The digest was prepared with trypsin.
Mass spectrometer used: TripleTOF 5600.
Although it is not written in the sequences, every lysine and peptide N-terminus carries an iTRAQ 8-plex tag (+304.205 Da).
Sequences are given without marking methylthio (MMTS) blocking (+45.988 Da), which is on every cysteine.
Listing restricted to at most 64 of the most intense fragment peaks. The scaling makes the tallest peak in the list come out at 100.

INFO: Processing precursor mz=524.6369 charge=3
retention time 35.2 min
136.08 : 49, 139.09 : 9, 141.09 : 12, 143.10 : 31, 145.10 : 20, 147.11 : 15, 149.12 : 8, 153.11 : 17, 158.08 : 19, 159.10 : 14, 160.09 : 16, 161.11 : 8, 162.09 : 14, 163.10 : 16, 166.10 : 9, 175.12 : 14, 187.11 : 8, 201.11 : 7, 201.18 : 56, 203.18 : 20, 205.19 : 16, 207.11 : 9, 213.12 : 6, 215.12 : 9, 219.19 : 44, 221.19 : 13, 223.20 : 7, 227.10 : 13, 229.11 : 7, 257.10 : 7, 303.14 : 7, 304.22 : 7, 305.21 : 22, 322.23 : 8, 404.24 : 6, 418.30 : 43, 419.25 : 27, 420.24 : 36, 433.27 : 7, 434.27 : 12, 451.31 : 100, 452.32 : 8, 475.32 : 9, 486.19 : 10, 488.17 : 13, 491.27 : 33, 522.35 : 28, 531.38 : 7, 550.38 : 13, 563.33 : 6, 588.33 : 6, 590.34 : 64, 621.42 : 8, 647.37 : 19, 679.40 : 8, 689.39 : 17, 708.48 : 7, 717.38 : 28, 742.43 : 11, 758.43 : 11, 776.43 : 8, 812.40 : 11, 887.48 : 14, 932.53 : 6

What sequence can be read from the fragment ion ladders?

The precursor m/z of 524.6369 at charge 3+ translates to a neutral mass of 1570.889 Da.

y ions read from the C-terminal end; the starting point is water plus a proton (19.018):
y1 451.31: +432.29 = K(+304.21)
y2 522.35: +71.04 = A
y4 742.43: +220.08 = tentatively G + Y, order unknown
Delta (MH+ - last y): 829.47 = a stretch of undetermined residues

Beginning at a proton (1.007), read the b ions from the N-terminus:
b1 420.24: +419.23 = D with the terminal +304.21
b2 491.27: +71.03 = A
b3 588.33: +97.06 = P
b4 717.38: +129.05 = E
b6 887.48: +170.10 = tentatively A + V, or G + L/I, order unknown
Interval from the last b ion to the full peptide (MH+ less H2O): 666.41 = a stretch of undetermined residues

Across the two ladders, b 717.38 to the complement of y 742.43: 113.09 = L/I
Across the two ladders, b 887.48 to the complement of y 742.43: 57.01 = G
Across the two ladders, b 887.48 to the complement of y 522.35: 163.07 = Y

With a calculated mass of 1570.882 Da, DAPELGYAK is the matched peptide. The steps do not tell L from I, so the letters chosen there are not shown by the ladders.

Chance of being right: 0.99
Fragment assignments: y1 451.31, y2 522.35, y4 742.43, b1 420.24, b2 491.27, b3 588.33, b4 717.38, b6 887.48, Y immonium 136.08, whole tag 305.21